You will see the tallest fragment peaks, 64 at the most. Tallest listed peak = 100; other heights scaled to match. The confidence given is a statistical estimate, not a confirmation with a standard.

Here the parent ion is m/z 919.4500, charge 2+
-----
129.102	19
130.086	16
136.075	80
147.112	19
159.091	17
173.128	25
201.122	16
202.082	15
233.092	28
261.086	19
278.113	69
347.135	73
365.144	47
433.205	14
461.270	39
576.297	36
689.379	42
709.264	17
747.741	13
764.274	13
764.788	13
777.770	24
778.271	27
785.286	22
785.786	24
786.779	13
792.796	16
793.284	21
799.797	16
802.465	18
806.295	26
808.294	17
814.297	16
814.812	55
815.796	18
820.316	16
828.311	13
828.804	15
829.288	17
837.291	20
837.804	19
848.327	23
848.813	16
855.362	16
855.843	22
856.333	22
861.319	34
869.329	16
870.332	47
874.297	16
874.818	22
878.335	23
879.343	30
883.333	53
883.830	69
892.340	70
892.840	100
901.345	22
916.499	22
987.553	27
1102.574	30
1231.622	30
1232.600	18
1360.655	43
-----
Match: YNSIEEDANILDNSLK, probability 0.90
Chemical formula: C78H124N20O31; Monoisotopic mass: 1836.8741 Da; Mass error: +6.2 ppm; Matched intensity: 35%; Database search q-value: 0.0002; Protein match: Tripartite motif protein, putative (PF3D7_1307900, Q8IEN6); Precursor neutral mass: 1836.885 Da; Order taken from the database: Y1-N2, N13-L15
Assigned peaks:
-----
129.102	19 [y1-H2O]
130.086	16 [y1-NH3]
136.075	80 [immonium Y]
147.112	19 [y1]
159.091	17 [?]
173.128	25 [?]
201.122	16 [?]
202.082	15 [?]
233.092	28 [?]
261.086	19 [b2-NH3]
278.113	69 [b2]
347.135	73 [b3-H2O]
365.144	47 [b3]
433.205	14 [?]
461.270	39 [y4]
576.297	36 [y5]
689.379	42 [y6]
709.264	17 [?]
747.741	13 [?]
764.274	13 [?]
764.788	13 [?]
777.770	24 [?]
778.271	27 [?]
785.286	22 [?]
785.786	24 [?]
786.779	13 [?]
792.796	16 [?]
793.284	21 [?]
799.797	16 [?]
802.465	18 [y7]
806.295	26 [?]
808.294	17 [?]
814.297	16 [?]
814.812	55 [?]
815.796	18 [?]
820.316	16 [?]
828.311	13 [?]
828.804	15 [?]
829.288	17 [?]
837.291	20 [?]
837.804	19 [?]
848.327	23 [?]
848.813	16 [?]
855.362	16 [?]
855.843	22 [?]
856.333	22 [?]
861.319	34 [?]
869.329	16 [?]
870.332	47 [?]
874.297	16 [?]
874.818	22 [?]
878.335	23 [?]
879.343	30 [?]
883.333	53 [?]
883.830	69 [?]
892.340	70 [?]
892.840	100 [?]
901.345	22 [?]
916.499	22 [y8]
987.553	27 [y9]
1102.574	30 [y10]
1231.622	30 [y11]
1232.600	18 [?]
1360.655	43 [y12]
-----

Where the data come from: In terms of species, the sample is from Plasmodium falciparum 3D7. Conditions of this sample: treatment: Myc-Trap immunoprecipitation; extract: anti-Myc immunoprecipitate eluate. Proteolysis was carried out with trypsin. Data were collected with HCD fragmentation on Q Exactive HF.